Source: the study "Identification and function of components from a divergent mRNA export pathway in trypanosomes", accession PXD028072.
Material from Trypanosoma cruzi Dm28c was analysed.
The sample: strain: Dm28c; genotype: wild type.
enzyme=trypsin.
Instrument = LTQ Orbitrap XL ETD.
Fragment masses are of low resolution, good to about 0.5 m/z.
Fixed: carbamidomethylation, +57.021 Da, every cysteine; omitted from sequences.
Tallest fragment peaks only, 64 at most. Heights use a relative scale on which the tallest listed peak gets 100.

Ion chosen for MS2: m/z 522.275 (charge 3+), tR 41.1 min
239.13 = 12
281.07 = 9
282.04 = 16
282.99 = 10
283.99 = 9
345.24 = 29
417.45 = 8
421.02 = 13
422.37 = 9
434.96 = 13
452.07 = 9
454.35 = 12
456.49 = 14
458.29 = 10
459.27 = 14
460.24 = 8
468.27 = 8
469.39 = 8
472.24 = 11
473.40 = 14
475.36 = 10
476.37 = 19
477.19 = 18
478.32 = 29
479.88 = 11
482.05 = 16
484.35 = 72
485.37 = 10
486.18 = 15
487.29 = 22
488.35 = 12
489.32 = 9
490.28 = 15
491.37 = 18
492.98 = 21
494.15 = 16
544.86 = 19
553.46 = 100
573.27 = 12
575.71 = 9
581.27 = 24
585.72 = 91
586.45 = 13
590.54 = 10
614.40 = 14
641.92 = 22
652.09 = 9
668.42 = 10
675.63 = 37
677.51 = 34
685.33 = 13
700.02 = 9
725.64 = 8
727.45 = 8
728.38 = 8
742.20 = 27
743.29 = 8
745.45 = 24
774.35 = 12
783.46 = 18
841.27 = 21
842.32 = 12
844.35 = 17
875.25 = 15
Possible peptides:
- NPAGHPTEFVGLPTK (prob. 0.99)
Neutral mass: 1563.803 Da; Order not fixed by the main ion series: G4-H5, P6-F9, V10-G11, P13-K15
Marked peaks:
ion	m/z
y3	345.24
y4	458.29
b5-H2O	459.27
b9 2+	476.37
y14 3+	484.35
y10 2+	544.86
y6	614.40
y12 2+	641.92
y13 2+	677.51